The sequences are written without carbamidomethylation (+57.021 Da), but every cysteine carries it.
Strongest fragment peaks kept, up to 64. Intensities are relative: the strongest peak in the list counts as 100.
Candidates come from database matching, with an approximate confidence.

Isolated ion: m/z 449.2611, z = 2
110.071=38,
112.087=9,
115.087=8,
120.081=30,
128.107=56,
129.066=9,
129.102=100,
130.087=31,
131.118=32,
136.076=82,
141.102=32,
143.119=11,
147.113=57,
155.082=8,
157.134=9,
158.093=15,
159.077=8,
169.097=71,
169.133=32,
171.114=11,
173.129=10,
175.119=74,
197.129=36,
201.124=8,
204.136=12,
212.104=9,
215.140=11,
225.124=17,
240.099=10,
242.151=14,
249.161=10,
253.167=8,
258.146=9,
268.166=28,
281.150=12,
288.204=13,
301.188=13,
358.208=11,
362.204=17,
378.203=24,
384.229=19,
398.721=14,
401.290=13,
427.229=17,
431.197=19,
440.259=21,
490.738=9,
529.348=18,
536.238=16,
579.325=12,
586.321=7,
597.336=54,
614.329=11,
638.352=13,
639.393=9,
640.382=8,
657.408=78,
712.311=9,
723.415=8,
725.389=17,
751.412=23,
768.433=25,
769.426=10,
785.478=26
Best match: [Acetyl]-LRDLGPGK
Confidence: 0.85
Next best: none of these [0.15]
PTMs: acetylation on the N-terminus; Formula: C39H68N12O12; Error: -0.4 ppm; Bonds covered: 6 of 7; From protein: Agrin (AGRN, O00468); Position in protein: 1191-1198; Protein's organism: Homo sapiens; Observed mass: 896.508 Da
Peaks accounted for: imm R-NH3 at 112.087, a1 at 128.107, y1-H2O at 129.102, y1-NH3 at 130.087, y1 at 147.113, y2 at 204.136, GPG internal at 212.104, LGP internal at 268.166, y3 at 301.188, y4 at 358.208, b3 at 427.229, precursor-H2O^2 at 440.259, b5-H2O at 579.325, y6 at 586.321, b5 at 597.336, a7 at 723.415, y7-NH3 at 725.389, b7 at 751.412

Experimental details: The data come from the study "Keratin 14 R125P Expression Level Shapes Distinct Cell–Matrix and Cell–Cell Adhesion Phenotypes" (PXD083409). The sample was taken from Homo sapiens. Conditions of this sample: material: integrin adhesion complexes from keratinocytes; time: 72 h culture; extract: DTBP-crosslinked integrin adhesion complex isolation, in-gel trypsin digestion. The digesting enzyme was trypsin. The data come from Q Exactive HF.